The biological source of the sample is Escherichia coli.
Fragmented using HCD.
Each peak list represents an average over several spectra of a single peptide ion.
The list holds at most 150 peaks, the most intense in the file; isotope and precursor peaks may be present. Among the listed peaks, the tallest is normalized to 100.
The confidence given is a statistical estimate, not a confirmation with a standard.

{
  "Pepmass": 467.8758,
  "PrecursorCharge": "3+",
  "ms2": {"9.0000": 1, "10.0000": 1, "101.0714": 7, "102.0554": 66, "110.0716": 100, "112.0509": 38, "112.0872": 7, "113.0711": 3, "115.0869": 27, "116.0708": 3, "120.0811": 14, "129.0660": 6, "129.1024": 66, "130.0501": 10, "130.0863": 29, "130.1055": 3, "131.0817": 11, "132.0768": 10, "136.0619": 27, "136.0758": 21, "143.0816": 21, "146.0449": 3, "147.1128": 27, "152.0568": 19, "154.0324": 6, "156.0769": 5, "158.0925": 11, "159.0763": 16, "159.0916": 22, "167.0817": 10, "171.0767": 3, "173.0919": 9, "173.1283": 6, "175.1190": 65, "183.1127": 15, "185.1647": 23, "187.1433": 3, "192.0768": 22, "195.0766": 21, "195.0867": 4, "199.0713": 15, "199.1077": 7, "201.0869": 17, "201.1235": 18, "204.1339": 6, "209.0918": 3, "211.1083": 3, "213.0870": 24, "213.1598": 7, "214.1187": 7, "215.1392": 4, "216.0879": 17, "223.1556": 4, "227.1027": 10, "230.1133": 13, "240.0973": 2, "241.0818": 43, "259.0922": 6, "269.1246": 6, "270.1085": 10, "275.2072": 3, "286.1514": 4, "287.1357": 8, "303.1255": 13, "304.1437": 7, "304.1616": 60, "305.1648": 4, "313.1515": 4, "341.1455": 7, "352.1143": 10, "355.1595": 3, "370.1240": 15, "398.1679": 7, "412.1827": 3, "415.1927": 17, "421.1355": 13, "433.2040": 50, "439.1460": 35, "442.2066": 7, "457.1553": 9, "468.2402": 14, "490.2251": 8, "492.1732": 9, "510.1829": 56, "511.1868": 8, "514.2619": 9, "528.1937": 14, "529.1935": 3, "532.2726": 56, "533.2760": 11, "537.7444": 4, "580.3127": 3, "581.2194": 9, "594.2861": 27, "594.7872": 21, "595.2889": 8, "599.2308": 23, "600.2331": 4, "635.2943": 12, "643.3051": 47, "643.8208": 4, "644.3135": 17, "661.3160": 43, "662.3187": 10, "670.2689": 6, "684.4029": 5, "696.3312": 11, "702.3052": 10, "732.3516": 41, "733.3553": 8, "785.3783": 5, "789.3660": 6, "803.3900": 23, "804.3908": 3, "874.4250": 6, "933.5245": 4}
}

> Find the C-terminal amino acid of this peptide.
It is arginine (R).

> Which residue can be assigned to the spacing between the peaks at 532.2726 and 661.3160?
The gap amounts to 129.0434; the matching residue is glutamate (E) at residue mass 129.0426.

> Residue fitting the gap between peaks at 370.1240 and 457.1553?
gap=87.0313; residue=serine (S); residue mass=87.0320

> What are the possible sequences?
1) E[Glu->pyro-Glu]EESAAAAEVEER - 0.99

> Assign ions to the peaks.
immonium E (102.0554), immonium R-NH3 (112.0872), AA-CO internal (115.0869), SA-CO internal (131.0817), AA internal (143.0816), y1-NH3 (158.0925), SA internal (159.0763), AE-CO internal (173.0919), y1 (175.1190), AE internal (201.0869), a2 (213.0870), AAA internal (214.1187), SAA internal (230.1133), b2 (241.0818), EE internal (259.0922), y2-H2O (286.1514), y2-NH3 (287.1357), y2 (304.1616), y2 iso1 (305.1648), b3-H2O (352.1143), b3 (370.1240), y3-H2O (415.1927), y3 (433.2040), b4-H2O (439.1460), b4 (457.1553), b5-H2O (510.1829), b5-H2O iso1 (511.1868), y4-H2O (514.2619), b5 (528.1937), b5 iso1 (529.1935), y4 (532.2726), y4 iso1 (533.2760), b6-H2O (581.2194), b6 (599.2308), b6 iso1 (600.2331), y5-H2O (643.3051), y5-H2O iso1 (644.3135), y5 (661.3160), y5 iso1 (662.3187), b7 (670.2689), y6 (732.3516), y6 iso1 (733.3553), y7-H2O (785.3783), y7 (803.3900), y7 iso1 (804.3908), y8 (874.4250)

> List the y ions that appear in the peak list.
y1, y2, y3, y4, y5, y6, y7 and y8.

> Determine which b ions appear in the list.
b2, b3, b4, b5, b6 and b7.